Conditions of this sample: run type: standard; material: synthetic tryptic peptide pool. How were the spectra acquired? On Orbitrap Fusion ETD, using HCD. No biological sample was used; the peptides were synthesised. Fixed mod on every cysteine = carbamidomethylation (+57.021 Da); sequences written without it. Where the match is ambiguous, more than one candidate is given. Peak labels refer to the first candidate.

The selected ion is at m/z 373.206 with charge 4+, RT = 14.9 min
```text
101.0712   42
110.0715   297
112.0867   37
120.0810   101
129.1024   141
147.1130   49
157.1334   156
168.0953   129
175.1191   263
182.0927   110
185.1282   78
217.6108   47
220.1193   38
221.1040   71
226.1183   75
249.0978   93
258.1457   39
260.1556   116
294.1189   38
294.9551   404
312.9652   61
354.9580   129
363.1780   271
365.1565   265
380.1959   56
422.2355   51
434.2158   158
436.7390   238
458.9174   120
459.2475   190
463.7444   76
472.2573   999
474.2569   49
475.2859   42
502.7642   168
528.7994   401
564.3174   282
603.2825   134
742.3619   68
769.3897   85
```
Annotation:
mz,ion
175.1191,y1 +R
603.2825,y5
380.1959,y6++ +R
436.7390,y7++ +L
472.2573,y8++ +A
528.7994,y9++ +L
564.3174,y10++ +A
422.2355,y11+++ +H
226.1183,b2 +PQ
363.1780,b3 +H
182.0927,b3++
434.2158,b4 +A
217.6108,b4++
742.3619,y6-NH3
463.7444,y8-NH3++
157.1334,int(AL-CO)
185.1282,int(AL)
101.0712,imm Q
110.0715,imm H
112.0867,imm R-NH3
Likeliest peptide: PQHALALRGQQDR
Assignment confidence: 99%
PTMs: none | Calculated monoisotopic mass: 1488.7910 Da | Explained intensity: 62% | Backbone bonds with an ion: 8 of 12 | Cleavage: one end was not made by the enzyme